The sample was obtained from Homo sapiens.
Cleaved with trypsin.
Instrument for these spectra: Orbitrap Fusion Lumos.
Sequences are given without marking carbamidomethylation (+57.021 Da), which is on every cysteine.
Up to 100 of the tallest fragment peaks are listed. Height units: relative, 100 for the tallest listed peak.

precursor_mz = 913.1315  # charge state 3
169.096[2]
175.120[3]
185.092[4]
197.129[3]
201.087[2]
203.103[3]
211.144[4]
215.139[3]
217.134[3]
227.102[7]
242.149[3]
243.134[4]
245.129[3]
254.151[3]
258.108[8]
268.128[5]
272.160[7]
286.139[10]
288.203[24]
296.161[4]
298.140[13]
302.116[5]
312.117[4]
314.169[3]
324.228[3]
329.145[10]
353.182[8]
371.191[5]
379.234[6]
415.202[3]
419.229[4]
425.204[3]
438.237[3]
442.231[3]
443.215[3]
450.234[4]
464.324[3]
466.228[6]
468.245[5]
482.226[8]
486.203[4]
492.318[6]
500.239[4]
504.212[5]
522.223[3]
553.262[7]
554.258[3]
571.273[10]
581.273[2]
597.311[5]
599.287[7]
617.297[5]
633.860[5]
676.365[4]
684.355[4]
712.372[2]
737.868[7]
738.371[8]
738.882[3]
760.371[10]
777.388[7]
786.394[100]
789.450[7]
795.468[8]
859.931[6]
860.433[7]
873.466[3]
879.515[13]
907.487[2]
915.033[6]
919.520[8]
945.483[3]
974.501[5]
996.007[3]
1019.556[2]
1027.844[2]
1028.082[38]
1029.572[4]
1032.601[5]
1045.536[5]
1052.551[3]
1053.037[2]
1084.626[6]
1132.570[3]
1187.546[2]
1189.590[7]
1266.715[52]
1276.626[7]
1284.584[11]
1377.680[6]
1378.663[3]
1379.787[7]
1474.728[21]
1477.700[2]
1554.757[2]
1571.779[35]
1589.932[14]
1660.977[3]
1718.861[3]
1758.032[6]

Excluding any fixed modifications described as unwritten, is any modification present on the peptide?
The answer is no.

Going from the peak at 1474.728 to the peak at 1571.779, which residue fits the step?
The residue matching the gap of 97.051 is proline (P), residue mass 97.053.

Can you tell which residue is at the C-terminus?
Arginine, symbol R.

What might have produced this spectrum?
TTTMSILTGLFPPTSGSATIYGHDIR [very strong, 99%]

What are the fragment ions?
{"y15(2+)": 786.394, "y15": 1571.779, "y2": 288.203, "y14": 1474.728, "y6": 760.371, "b3-18": 286.139, "y14(2+) 13C": 738.371, "y15-18(2+)": 777.388, "y12": 1276.626, "y16(2+) 13C": 860.433, "y11": 1189.590, "int. LTG": 272.160, "y14(2+)": 737.868, "y16(2+)": 859.931, "y13": 1377.680, "y5": 597.311, "y9": 1045.536, "b6-18": 617.297, "y8": 974.501, "b5-18": 504.212, "b2-18": 185.092, "int. PPT": 296.161, "int. TGLF": 419.229, "y7": 873.466, "y10": 1132.570, "y1": 175.120, "y16": 1718.861, "b5": 522.223, "int. LTG-18": 254.151, "b2": 203.103, "y15-17": 1554.757, "b10": 1019.556}
Apparently also in the isolation window: ELQEALPEAPAPLLPHITATSLLGTR/3 at m/z 913.51, with b2 243.134, b3 371.191, b5 571.273, b6 684.355, y9 919.520, y10 1032.601, y12 1266.715, y15 1589.932, y16 1660.977, y17 1758.032